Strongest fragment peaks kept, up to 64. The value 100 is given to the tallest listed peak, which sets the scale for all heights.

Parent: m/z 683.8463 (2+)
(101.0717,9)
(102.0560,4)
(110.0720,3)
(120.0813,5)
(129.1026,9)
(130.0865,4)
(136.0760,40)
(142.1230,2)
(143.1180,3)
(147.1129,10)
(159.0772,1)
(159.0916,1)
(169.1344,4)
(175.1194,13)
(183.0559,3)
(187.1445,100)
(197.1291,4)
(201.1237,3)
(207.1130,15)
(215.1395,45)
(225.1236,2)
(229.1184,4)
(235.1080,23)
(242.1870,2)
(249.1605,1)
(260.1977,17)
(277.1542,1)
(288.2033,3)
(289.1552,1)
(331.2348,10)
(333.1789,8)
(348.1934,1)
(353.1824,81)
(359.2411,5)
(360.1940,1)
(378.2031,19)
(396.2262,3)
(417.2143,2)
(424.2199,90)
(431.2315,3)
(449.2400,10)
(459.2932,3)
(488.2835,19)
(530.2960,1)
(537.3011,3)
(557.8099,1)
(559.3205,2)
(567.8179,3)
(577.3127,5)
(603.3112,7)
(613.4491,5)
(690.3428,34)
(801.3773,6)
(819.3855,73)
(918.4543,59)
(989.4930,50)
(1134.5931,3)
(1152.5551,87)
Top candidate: TIYAVESDEALR (confidence 0.99)
Chemical formula: C59H95N15O22
Calculated monoisotopic mass: 1365.6776 Da
Precursor error: +0.3 ppm
Intensity explained: 68%
Source protein: AP-1 complex subunit gamma (Tb04.5E12.910, Q580A4)
Protein's organism: Trypanosoma brucei
Order taken from the database: T1-I2
Peak identities:
(101.0717,9) ?
(102.0560,4) E immonium
(110.0720,3) ?
(120.0813,5) ?
(129.1026,9) ?
(130.0865,4) ?
(136.0760,40) Y immonium
(142.1230,2) ?
(143.1180,3) ?
(147.1129,10) ?
(159.0772,1) ?
(159.0916,1) ?
(169.1344,4) ?
(175.1194,13) y1
(183.0559,3) ?
(187.1445,100) a2
(197.1291,4) b2-H2O
(201.1237,3) int(VE-CO)
(207.1130,15) int(YA-CO)
(215.1395,45) b2
(225.1236,2) ?
(229.1184,4) int(VE)
(235.1080,23) int(YA)
(242.1870,2) ?
(249.1605,1) int(IY-CO)
(260.1977,17) ?
(277.1542,1) int(IY)
(288.2033,3) y2
(289.1552,1) ?
(331.2348,10) ?
(333.1789,8) ?
(348.1934,1) int(IYA)
(353.1824,81) ?
(359.2411,5) y3
(360.1940,1) b3-H2O
(378.2031,19) b3
(396.2262,3) ?
(417.2143,2) ?
(424.2199,90) ?
(431.2315,3) b4-H2O
(449.2400,10) b4
(459.2932,3) ?
(488.2835,19) y4
(530.2960,1) b5-H2O
(537.3011,3) ?
(557.8099,1) ?
(559.3205,2) ?
(567.8179,3) ?
(577.3127,5) ?
(603.3112,7) y5
(613.4491,5) ?
(690.3428,34) y6
(801.3773,6) y7-H2O
(819.3855,73) y7
(918.4543,59) y8
(989.4930,50) y9
(1134.5931,3) ?
(1152.5551,87) y10

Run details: Sample source (organism): Trypanosoma brucei. The sample: material: cells; time: bloodstream form. The enzyme used for digestion was trypsin. Note that the instrument was Q Exactive. The software merged each recognised isotope cluster into one peak at charge 1.